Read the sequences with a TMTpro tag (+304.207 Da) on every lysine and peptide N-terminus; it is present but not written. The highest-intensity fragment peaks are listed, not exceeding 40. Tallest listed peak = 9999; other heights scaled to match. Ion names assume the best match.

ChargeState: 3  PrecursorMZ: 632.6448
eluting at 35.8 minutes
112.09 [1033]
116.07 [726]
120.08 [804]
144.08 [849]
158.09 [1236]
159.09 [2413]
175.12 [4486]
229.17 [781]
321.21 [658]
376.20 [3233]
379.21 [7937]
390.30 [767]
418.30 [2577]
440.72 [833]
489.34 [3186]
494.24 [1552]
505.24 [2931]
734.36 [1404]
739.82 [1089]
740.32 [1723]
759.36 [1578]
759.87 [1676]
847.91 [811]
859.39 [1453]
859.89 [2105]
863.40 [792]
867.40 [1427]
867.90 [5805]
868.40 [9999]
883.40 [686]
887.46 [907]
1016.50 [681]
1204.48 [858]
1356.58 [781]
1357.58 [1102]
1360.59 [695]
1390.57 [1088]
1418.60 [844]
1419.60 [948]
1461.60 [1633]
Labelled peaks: [(175.12, "y1"), (379.21, "y3"), (494.24, "y4"), (376.20, "y6^2"), (440.72, "y7^2"), (505.24, "y8^2"), (739.82, "y12^2"), (418.30, "b1"), (489.34, "b2"), (887.46, "b5"), (1016.50, "b6"), (759.36, "b10^2"), (158.09, "y1-NH3"), (734.36, "y6-NH3"), (863.40, "y7-NH3"), (1204.48, "y10-NH3"), (1390.57, "y11-NH3"), (1461.60, "y12-NH3"), (390.30, "a1"), (112.09, "immonium R-NH3"), (120.08, "immonium F"), (159.09, "immonium W"), (740.32, "y12^2+i"), (759.87, "b10^2+i")]
Ranking:
1. IAWDD[-18.0106]EETRDGFR | 45%
2. IAWD[-18.0106]DEETRDGFR | 45%
Localization is not certain.
Species: Mus musculus
Measured neutral mass: 1894.913 Da

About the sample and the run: Taxonomy: Mus musculus. The sample: extract: streptavidin-enriched biotinylated proteins; fraction: fraction 2. The sample was digested using trypsin. Tandem mass spectra were obtained by HCD.